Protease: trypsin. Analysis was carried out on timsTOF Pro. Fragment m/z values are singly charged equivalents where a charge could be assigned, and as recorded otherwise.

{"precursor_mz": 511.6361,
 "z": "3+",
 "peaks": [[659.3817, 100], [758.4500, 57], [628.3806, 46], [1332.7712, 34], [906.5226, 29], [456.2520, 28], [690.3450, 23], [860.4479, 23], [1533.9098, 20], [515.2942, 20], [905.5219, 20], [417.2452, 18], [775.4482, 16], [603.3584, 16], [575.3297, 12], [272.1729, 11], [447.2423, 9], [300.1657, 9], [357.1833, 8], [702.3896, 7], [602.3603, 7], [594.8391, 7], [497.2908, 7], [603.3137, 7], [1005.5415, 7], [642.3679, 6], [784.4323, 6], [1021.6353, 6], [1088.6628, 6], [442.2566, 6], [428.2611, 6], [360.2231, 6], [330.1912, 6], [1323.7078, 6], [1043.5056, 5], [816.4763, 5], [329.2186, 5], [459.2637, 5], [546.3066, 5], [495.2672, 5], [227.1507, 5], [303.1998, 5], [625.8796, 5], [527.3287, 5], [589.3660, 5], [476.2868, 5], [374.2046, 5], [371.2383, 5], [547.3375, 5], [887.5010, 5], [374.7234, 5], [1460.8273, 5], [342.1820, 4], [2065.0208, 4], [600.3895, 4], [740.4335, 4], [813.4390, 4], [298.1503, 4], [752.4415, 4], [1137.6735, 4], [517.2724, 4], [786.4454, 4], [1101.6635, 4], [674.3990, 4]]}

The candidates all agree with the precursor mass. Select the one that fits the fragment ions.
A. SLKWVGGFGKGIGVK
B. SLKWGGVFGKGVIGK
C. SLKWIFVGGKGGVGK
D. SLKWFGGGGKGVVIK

Choice C (SLKWIFVGGKGGVGK). Series b and y, matched ions: 4 for A, 3 for B, 13 for C and 3 for D.

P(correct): 99%
Ions assigned: 659.3817 [y8+] | 758.4500 [y9+] | 628.3806 [b5+] | 1332.7712 [y13+] | 515.2942 [b4+] | 905.5219 [y10+] | 417.2452 [y5+] | 775.4482 [b6+] | 575.3297 [internal-KWIF] | 300.1657 [internal-GGKG] | 602.3603 [y7+] | 497.2908 [b4-H2O+] | 428.2611 [internal-LKW] | 360.2231 [y4+] | 330.1912 [y8++] | 329.2186 [b3+] | 546.3066 [internal-WIFV] | 303.1998 [y3+] | 600.3895 [a5+]